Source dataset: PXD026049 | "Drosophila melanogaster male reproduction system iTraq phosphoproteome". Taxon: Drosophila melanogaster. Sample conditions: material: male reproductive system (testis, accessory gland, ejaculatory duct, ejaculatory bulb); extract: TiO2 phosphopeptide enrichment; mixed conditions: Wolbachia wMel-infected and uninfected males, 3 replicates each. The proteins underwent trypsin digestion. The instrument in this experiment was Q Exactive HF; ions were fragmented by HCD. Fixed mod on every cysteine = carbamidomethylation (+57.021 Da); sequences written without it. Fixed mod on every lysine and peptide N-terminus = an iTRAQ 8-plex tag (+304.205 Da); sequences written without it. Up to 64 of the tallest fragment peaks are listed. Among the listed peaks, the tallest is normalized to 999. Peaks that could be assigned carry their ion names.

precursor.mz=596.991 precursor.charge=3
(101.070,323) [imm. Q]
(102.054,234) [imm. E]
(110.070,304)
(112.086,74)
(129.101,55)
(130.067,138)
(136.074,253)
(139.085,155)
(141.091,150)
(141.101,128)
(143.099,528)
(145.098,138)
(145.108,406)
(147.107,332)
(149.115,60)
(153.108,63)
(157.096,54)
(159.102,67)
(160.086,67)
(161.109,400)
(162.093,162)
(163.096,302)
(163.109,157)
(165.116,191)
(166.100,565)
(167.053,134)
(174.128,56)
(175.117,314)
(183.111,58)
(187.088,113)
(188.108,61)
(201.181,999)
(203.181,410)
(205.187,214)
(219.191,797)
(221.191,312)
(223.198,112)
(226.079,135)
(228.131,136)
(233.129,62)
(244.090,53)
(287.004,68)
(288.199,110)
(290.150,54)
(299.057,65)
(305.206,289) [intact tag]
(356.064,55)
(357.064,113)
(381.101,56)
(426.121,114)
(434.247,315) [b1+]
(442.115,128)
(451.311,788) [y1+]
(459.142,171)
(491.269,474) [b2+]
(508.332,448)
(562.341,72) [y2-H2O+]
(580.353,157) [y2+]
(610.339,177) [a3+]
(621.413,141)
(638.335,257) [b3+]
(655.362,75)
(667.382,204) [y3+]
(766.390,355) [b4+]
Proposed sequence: EGFQLNESEK [firm, 99%]
Formula: C64[13C]14H125N19[15N]2O26
Monoisotopic mass: 1787.9515 Da
Bonds covered: 7 of 9
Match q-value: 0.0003
Organism: Drosophila melanogaster
Measured neutral mass: 1787.951 Da
Order taken from the database: L5-E7